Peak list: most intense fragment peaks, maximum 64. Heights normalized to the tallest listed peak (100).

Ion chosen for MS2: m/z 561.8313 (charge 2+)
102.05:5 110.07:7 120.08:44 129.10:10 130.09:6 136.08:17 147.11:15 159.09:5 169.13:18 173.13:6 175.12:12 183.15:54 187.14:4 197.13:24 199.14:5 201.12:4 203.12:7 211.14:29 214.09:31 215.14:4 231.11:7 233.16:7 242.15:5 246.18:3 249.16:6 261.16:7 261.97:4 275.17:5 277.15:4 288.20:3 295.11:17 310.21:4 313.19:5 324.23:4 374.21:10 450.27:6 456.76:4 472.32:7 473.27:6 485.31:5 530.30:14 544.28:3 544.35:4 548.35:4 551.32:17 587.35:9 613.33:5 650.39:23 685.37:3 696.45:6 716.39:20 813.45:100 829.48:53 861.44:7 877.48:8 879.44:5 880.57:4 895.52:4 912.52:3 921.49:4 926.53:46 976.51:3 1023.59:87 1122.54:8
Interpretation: VPIYVTGFVK
Assignment confidence: very strong, 99%
Error: -0.4 ppm
Bonds covered: 8 of 9
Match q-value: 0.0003
Measured neutral mass: 1121.648 Da
Order not shown by the fragments: G7-F8
Peak identities:
102.05 5 ?
110.07 7 ?
120.08 44 immonium F
129.10 10 y1-H2O
130.09 6 y1-NH3
136.08 17 immonium Y
147.11 15 y1
159.09 5 ?
169.13 18 a2
173.13 6 int. VT-CO
175.12 12 ?
183.15 54 int. PI-CO
187.14 4 ?
197.13 24 b2
199.14 5 ?
201.12 4 int. VT
203.12 7 ?
211.14 29 int. PI
214.09 31 ?
215.14 4 ?
231.11 7 ?
233.16 7 ?
242.15 5 ?
246.18 3 y2
249.16 6 int. IY-CO
261.16 7 ?
261.97 4 ?
275.17 5 ?
277.15 4 int. IY
288.20 3 ?
295.11 17 ?
310.21 4 b3
313.19 5 ?
324.23 4 ?
374.21 10 int. PIY
450.27 6 y4
456.76 4 ?
472.32 7 ?
473.27 6 b4
485.31 5 ?
530.30 14 ?
544.28 3 ?
544.35 4 ?
548.35 4 ?
551.32 17 y5
587.35 9 ?
613.33 5 ?
650.39 23 y6
685.37 3 ?
696.45 6 ?
716.39 20 ?
813.45 100 y7
829.48 53 ?
861.44 7 ?
877.48 8 b8
879.44 5 ?
880.57 4 ?
895.52 4 ?
912.52 3 ?
921.49 4 ?
926.53 46 y8
976.51 3 ?
1023.59 87 y9
1122.54 8 ?

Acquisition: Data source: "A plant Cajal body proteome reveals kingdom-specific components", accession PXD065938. Derived from Nicotiana benthamiana. Experimental condition: material: leaf nuclear fractions and isolated Cajal bodies; extract: fluorescence-activated sorted nuclei and particles, crosslink reversed; method: label-free, Orbitrap Exploris 480, top20 HCD; pooled peak list. Protein digestion was performed with trypsin. Fragment m/z values are singly charged equivalents where a charge could be assigned, and as recorded otherwise.